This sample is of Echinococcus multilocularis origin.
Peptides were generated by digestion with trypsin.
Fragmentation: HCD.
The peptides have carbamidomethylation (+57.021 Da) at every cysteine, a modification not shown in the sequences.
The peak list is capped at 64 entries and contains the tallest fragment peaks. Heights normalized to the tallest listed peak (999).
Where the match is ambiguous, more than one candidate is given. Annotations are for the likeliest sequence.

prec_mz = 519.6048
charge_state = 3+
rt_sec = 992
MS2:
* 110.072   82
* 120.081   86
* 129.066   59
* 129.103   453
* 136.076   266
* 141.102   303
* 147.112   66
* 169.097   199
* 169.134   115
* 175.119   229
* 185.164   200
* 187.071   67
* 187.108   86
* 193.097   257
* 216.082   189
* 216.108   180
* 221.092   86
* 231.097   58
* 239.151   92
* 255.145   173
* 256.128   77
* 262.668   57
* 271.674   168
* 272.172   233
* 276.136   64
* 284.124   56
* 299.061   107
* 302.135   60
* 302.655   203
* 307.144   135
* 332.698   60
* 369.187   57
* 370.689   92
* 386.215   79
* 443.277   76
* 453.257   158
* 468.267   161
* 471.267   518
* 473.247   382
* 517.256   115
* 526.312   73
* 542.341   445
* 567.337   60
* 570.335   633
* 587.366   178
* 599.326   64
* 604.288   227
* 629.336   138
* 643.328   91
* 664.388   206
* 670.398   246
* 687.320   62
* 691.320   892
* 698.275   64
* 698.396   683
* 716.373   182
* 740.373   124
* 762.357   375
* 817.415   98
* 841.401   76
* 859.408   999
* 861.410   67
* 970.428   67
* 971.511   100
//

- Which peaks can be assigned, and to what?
  175.119: y1 +R; 272.172: y2 +P; 386.215: y3 +N; 517.256: y4 +M; 604.288: y5 +S; 691.320: y6 +S; 762.357: y7 +A; 859.408: y8 +P; 471.267: b5; 570.335: b6 +V; 698.396: b7 +Q; 255.145: y2-17; 369.187: y3-17; 841.401: y8-18; 239.151: b2-17; 120.081: b2-17^2; 453.257: b5-18; 542.341: a6; 670.398: a7; 141.102: int. PA-28; 169.097: int. PA; 256.128: int. PAS

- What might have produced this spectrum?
  1. VRGGTVQPASSMNPR - 0.99